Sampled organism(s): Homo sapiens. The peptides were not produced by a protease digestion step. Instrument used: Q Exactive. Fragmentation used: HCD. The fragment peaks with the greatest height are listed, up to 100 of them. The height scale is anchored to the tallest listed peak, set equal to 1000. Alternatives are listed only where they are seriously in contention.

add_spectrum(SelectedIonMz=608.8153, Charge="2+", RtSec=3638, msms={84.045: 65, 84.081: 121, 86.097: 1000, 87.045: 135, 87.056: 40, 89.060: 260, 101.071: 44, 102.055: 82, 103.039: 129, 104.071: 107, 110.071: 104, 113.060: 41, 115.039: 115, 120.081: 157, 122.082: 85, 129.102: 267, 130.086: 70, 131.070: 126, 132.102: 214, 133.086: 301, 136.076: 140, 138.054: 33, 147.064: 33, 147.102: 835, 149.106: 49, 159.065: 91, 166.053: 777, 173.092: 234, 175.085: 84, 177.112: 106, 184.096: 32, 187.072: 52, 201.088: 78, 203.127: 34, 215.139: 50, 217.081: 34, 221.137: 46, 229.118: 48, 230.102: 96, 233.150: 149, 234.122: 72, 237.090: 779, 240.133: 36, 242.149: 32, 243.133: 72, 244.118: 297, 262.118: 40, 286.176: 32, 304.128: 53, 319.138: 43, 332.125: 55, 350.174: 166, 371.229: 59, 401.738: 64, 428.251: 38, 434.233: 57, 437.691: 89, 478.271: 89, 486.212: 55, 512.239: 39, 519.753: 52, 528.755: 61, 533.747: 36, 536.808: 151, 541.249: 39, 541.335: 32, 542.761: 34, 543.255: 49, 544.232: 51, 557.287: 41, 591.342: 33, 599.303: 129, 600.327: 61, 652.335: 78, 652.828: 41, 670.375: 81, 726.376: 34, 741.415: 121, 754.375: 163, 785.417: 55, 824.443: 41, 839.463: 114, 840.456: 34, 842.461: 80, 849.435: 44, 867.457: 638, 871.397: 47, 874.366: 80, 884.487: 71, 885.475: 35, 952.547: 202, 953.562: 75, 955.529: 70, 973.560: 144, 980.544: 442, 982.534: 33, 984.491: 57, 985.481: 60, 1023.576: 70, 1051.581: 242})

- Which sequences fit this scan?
  1) EEREPLIIAM(ox) [98%]

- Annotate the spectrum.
  y1 = 166.053 | y2 = 237.090 | y3 = 350.174 | b4 = 544.232 | b6 = 754.375 | b7 = 867.457 | b7^2 = 434.233 | b8 = 980.544 | b9 = 1051.581 | y2-64 = 173.092 | y3-64 = 286.176 | b7-18 = 849.435 | a1 = 102.055 | a6 = 726.376 | a7 = 839.463 | a8 = 952.547 | imm. E-18 = 84.045 | imm. L/I = 86.097

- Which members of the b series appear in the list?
  b4, b6, b7, b8 and b9.